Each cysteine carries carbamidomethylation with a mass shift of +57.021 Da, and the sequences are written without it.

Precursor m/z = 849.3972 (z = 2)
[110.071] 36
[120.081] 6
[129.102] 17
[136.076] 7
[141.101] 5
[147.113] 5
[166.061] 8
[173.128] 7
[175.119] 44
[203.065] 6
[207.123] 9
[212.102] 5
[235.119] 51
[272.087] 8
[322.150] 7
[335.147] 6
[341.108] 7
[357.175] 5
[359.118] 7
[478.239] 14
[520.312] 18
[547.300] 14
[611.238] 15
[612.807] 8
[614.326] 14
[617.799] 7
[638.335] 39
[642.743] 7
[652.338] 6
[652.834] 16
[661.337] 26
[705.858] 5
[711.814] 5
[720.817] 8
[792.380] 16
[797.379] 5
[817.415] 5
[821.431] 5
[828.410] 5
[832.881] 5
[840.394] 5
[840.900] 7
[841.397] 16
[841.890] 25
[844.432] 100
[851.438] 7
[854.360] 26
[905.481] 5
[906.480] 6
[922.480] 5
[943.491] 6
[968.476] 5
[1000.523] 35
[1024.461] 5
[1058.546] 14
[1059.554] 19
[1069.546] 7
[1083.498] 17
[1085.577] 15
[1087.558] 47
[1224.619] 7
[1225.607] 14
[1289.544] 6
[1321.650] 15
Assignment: DSSSPHSGVPAEVLCR, 99%
PTMs: only the fixed ones
Calculated mass: 1696.7839 Da
Mass error: -2.4 ppm
Share of listed intensity explained: 59%
Bond coverage: 10 of 15
Protein: DNA-directed RNA polymerase III subunit RPC5 (POLR3E, Q9NVU0)
Residues: 336-351
Protein's organism: Homo sapiens
Order not shown by the fragments: D1-S2, P10-E12, V13-L14
Annotation: imm(H) (110.071), y1 (175.119), b2 (203.065), int PH-CO (207.123), int PH (235.119), b3-H2O (272.087), int SPH (322.150), y2 (335.147), b4-H2O (359.118), int PHSGV (478.239), y4 (547.300), b6 (611.238), y11++ (612.807), y12-H2O++ (652.338), y12-NH3++ (652.834), y12++ (661.337), precursor-H2O++ (840.394), precursor-H2O++ M+1 (840.900), y7 (844.432), b9 (854.360), y8 (943.491), y9 (1000.523), y10-H2O (1069.546), y10 (1087.558), y11 (1224.619), y12 (1321.650)

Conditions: Organism(s): Homo sapiens. Recorded for this sample: run type: fraction series; strain: HCCLM3; material: cells; health: hepatocellular carcinoma; method: Q Exactive, data-dependent LC-MS/MS. Fragmented using HCD.